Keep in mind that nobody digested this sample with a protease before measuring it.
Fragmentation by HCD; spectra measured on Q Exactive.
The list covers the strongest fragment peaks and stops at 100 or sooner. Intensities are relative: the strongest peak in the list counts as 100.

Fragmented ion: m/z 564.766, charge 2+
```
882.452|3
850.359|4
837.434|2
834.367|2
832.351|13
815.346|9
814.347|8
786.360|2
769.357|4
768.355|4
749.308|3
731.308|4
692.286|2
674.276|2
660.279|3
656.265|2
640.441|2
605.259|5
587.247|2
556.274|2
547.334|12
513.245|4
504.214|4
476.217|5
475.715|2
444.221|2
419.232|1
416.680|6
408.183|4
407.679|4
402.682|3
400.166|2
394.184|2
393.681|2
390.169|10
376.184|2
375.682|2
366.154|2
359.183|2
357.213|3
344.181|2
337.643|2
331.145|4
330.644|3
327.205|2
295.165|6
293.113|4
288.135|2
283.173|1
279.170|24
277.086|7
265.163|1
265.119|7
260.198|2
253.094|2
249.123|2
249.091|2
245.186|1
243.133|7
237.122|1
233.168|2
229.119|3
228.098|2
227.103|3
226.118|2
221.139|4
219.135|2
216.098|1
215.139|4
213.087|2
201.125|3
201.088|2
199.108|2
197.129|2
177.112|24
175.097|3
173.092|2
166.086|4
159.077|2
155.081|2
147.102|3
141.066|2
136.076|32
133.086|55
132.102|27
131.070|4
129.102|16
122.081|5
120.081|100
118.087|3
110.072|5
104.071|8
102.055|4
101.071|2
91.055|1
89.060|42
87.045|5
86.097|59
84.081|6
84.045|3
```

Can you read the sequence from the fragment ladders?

The 2+ precursor at m/z 564.766 corresponds to a neutral mass of 1127.517 Da.

The b-ion series, read from the N-terminus, with a start of 1.007 (one proton):
b2 277.086: +276.079 = possibly E + M(+15.99)
b3 390.169: +113.083 = L/I
b4 504.214: +114.045 = N
b5 605.259: +101.045 = T
b6 692.286: +87.027 = S
b7 749.308: +57.022 = G
b8 850.359: +101.051 = T
Final b -> MH+ less water: 260.16 = possibly F + L/I

These singly charged ions give only part of the sequence: [276.079]LNTSGT[260.16]. Any L could be I.

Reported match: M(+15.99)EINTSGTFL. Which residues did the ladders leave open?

276.079: M(+15.99)E, 276.078 by calculation
260.16: FL, 260.152 by calculation
Peptide mass: 1127.517 Da (calculated).

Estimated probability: 99%
Fragment assignments:
- 132.102: y1 +L
- 279.170: y2 +F
- 277.086: b2 +M(+15.99)E
- 390.169: b3 +I
- 504.214: b4 +N
- 605.259: b5 +T
- 692.286: b6 +S
- 749.308: b7 +G
- 850.359: b8 +T
- 419.232: y4-H2O
- 213.087: b2-CH4SO
- 587.247: b5-H2O
- 674.276: b6-H2O
- 731.308: b7-H2O
- 786.360: b8-CH4SO
- 832.351: b8-H2O
- 249.091: a2
- 476.217: a4
- 84.045: imm E-H2O
- 86.097: imm L/I
- 102.055: imm E
- 120.081: imm F